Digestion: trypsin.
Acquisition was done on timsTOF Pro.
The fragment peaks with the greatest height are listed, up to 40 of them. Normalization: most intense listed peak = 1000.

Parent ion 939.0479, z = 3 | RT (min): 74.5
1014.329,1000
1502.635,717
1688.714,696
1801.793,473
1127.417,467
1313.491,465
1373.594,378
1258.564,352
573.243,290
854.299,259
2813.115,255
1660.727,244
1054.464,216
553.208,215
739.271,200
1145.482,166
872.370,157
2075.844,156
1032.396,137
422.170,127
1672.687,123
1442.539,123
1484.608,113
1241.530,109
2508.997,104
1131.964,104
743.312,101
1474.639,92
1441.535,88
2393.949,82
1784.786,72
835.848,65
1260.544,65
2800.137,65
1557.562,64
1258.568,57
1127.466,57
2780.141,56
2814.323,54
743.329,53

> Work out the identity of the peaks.
y(8)	1014.329
b(12)	1502.635
b(13)	1688.714
b(14)	1801.793
y(9)	1127.417
y(10)	1313.491
b(11)	1373.594
b(9)²⁺	573.243
y(7)	854.299
a(13)	1660.727
y(4)	553.208
y(6)	739.271
b(9)	1145.482
b(7)	872.370
b(8)	1032.396
y(3)	422.170
y(11)	1442.539
b(12)-H2O	1484.608
b(10)-NH3	1241.530
b(20)	2508.997
b(18)²⁺	1131.964
b(12)-NH3²⁺	743.312
a(12)	1474.639
b(19)	2393.949
b(14)-NH3	1784.786
b(13)-H2O²⁺	835.848
y(12)	1557.562
b(10)	1258.568
b(9)-H2O	1127.466
b(6)	743.329

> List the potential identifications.
RC[+57.0215]PNSQEC[+57.0215]LLDEWIC[+57.0215]DGEMDC[+57.0215]K (confident, 99%)

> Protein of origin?
Low-density lipoprotein receptor-related protein 1 isoform X1 (lrp13, A0A9Q9W933, Cyprinus carpio), residues 365 to 386; the same sequence is also encoded elsewhere (other genes: 4).

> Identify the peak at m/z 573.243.
That peak, m/z 573.243, is b(9)²⁺: the first 9 residues (RCPNSQECL), charge 2+.

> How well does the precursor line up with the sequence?
The calculated m/z is 939.0465, so the error is +1.5 ppm.